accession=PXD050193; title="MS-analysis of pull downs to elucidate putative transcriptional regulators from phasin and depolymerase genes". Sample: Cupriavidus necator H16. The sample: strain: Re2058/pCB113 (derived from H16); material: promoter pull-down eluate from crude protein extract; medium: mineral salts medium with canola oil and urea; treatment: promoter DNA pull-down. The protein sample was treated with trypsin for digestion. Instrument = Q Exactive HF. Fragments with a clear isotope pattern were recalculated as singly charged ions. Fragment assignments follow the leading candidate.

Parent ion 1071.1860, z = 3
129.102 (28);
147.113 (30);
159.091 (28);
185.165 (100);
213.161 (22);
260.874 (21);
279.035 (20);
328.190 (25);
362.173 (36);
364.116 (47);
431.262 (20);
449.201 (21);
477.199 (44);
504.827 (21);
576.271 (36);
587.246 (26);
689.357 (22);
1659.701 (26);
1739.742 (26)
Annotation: 147.113 [y1+ +K]; 431.262 [y4+ +NVA]; 213.161 [b2+ +LV]; 328.190 [b3+ +D]; 576.271 [b5+ +TM(ox)]; 689.357 [b6+ +I]; 129.102 [y1-H2O+]; 185.165 [a2+]; 362.173 [internal-TM(ox)I]; 364.116 [internal-DTM(ox)]; 477.199 [internal-DTM(ox)I]; 159.091 [imm W]
Match: LVDTM(ox)IVDGLWDVYNQYHMGITAENVAK
Assignment confidence: speculative
Competing matches: LVDTM(ox)LVDGLWDVYNQYHMGITAENVAK (speculative)
These differ only by I and L, which have the same mass.
Observed mass: 3210.536 Da